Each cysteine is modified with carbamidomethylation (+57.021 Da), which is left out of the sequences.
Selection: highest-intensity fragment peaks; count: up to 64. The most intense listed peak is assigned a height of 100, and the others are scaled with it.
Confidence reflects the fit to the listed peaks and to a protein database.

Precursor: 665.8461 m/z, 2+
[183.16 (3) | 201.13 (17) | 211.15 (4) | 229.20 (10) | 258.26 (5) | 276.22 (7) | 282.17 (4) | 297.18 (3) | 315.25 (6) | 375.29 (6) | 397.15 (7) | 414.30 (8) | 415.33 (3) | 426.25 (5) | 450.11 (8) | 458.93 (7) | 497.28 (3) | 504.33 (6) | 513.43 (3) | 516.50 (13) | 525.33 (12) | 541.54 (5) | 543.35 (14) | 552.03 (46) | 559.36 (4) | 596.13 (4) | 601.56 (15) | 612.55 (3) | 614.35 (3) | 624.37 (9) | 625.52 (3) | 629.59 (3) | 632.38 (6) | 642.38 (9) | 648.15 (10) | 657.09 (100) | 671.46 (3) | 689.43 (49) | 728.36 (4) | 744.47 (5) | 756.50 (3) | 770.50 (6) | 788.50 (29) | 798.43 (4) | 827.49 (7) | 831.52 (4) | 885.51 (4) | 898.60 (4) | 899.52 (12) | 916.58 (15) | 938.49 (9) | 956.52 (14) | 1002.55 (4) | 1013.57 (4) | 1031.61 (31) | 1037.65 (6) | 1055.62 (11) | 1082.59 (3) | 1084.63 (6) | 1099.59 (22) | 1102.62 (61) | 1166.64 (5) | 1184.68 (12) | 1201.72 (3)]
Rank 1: EVADQVGKEVEK
Conf.: 0.99
Elemental formula: C56H95N15O22 | Calculated monoisotopic mass: 1329.6776 Da | Precursor mass error: +0.0 ppm | Explained intensity: 82% | Backbone bonds with an ion: 11 of 11 | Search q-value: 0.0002
Peak annotations: {"parent-H2O++": 657.09, "y10+": 1102.62, "y6+": 689.43, "y10++": 552.03, "y9+": 1031.61, "y7+": 788.50, "a2+": 201.13, "y8+": 916.58, "y11++": 601.56, "b5+": 543.35, "b9+": 956.52, "y9++": 516.50, "y8-NH3+": 899.52, "b11+": 1184.68, "b5-H2O+": 525.33, "b10+": 1055.62, "b2+": 229.20, "b9-H2O+": 938.49, "b6+": 642.38, "b6-H2O+": 624.37, "y2+": 276.22, "b8+": 827.49, "y8++": 458.93, "b4-H2O+": 397.15, "y4+": 504.33, "y5+": 632.38, "y10-H2O+": 1084.63, "y3+": 375.29, "y7-H2O+": 770.50, "b10-H2O+": 1037.65, "b11-H2O+": 1166.64, "y2-H2O+": 258.26, "b3-H2O+": 282.17, "y9-H2O+": 1013.57, "y8-H2O+": 898.60, "b2-H2O+": 211.15, "b6-H2O+ iso1": 625.52, "y11+": 1201.72}

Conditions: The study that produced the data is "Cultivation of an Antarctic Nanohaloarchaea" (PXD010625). Sample conditions: run type: fraction series; organism: Candidatus Nanohaloarchaeum antarcticus with Halorubrum lacusprofundi (enrichment co-culture); material: cells (whole cell protein extract); extract: SDS-PAGE gel slice, in-gel trypsin digest; fraction: gel slice 52-95 kDa. Digest: trypsin. Data were collected on Orbitrap Fusion Lumos. MS2 resolution: low (0.5 m/z tolerance).